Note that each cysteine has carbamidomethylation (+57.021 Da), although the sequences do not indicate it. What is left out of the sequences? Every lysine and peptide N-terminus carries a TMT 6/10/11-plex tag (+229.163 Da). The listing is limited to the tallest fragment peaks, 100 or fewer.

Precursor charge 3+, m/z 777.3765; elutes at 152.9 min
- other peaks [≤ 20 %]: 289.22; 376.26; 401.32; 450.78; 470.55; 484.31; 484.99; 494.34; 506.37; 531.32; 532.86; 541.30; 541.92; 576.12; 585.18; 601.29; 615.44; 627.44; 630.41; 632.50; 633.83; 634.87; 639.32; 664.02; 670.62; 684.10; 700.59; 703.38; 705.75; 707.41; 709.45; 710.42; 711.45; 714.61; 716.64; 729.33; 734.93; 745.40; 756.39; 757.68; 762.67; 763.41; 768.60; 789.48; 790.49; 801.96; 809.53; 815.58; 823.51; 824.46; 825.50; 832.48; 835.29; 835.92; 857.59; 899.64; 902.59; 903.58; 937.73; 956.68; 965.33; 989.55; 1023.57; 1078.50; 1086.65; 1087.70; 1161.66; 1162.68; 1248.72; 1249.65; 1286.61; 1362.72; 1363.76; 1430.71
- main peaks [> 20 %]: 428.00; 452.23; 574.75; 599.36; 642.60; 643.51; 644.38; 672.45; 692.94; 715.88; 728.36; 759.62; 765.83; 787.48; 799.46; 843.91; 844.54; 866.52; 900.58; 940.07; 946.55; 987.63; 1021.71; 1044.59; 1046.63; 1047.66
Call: EELN[Deamidated]AISGPNEFAEFYNR
Confidence: probable, 95%
Next best: none
Formula: C101[13C]4H153N24[15N]O35 | Calculated mass: 2329.1065 Da | Source protein: Splicing factor 3A subunit 3 (SF3A3, Q12874) | Protein's organism: Homo sapiens | Residues whose order the peaks leave open: E1-L3, N4-A5, P9-E11
Ions assigned: y2 at 289.22, b6^2+ at 450.78, y3 at 452.23, b7^2+ at 494.34, y4 at 599.36, b3 at 601.29, y11^2+ at 672.45, b11-H2O^2+ at 684.10, b11^2+ at 692.94, y5-H2O at 710.42, y12^2+ at 715.88, y5 at 728.36, y5 M+1 at 729.33, b12-H2O^2+ at 757.68, b5 at 787.48, y6 at 799.46, b13^2+ at 801.96, b14-H2O^2+ at 857.59, b14^2+ at 866.52, b6 at 900.58, b15^2+ at 940.07, y7 at 946.55, b7 at 987.63, b16^2+ at 1021.71, b8 at 1044.59, b17^2+ at 1078.50, y10 at 1286.61, y12 at 1430.71

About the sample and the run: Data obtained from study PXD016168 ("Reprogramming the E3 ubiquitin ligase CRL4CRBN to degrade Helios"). The sample comes from Homo sapiens. Proteolysis: trypsin. Acquired on Orbitrap Fusion Lumos with CID. Fragments were measured at unit resolution, so match them within 0.5 m/z.